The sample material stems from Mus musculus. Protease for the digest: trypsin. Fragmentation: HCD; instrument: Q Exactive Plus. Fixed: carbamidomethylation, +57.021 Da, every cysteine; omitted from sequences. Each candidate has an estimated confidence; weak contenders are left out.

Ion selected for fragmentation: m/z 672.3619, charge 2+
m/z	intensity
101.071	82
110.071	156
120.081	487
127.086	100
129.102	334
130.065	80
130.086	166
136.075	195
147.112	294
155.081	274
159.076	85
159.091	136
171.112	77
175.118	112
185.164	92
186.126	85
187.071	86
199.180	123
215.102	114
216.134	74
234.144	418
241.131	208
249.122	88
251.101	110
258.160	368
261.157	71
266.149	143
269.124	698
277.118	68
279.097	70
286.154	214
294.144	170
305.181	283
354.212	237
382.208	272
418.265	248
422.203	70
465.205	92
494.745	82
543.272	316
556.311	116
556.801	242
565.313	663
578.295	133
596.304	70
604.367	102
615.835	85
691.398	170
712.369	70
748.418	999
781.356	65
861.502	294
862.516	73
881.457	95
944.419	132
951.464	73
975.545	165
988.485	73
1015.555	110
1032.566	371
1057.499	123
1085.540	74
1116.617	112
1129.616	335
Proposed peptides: {"[Acetyl]-ATPGNLGSSVLASK": "99%"}
PTMs: acetylation on the N-terminus
Formula: C57H98N16O21
Precursor error: +0.0 ppm
Share of listed intensity explained: 61%
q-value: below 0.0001
Protein match: Phosphatidylinositol 5-phosphate 4-kinase type-2 alpha (Pip4k2a, O70172)
Residues: 2-15
Measured neutral mass: 1342.709 Da
Assigned peaks:
748.418: y8
269.124: internal PGN
565.313: y12^2
234.144: y2
1032.566: y11
1129.616: y12
129.102: y1-18
147.112: y1
861.502: y9
305.181: y3
155.081: internal PG
382.208: internal PGNL
418.265: y4
556.801: y12-17^2
294.144: b3-18
691.398: y7
130.086: y1-17
975.545: y10
578.295: b6-18
556.311: y12-18^2
215.102: b2
604.367: y6
127.086: internal PG-28
465.205: b5-18
615.835: y13^2
159.076: internal AS
171.112: internal LG
216.134: y2-18
596.304: b6